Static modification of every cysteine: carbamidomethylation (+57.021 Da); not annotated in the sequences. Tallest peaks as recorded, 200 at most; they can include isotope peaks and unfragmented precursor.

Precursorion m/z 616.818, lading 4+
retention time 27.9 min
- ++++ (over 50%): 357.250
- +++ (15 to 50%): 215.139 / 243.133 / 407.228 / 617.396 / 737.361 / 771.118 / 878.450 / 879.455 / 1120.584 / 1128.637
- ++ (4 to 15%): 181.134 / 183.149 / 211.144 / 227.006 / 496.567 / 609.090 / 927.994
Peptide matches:
1. LEEEHRAALAHSEIATTQAASTK [60%]
Measured neutral mass: 2463.243 Da
Interpreted peaks:
* 878.450 = y9
* 243.133 = b2
* 1120.584 = b10
* 737.361 = b13^2
* 215.139 = a2
* 879.455 = y9 iso1

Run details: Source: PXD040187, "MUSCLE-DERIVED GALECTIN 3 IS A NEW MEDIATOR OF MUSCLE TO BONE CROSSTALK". Organism(s): Mus musculus. Enzyme: trypsin. Instrument used: Q Exactive.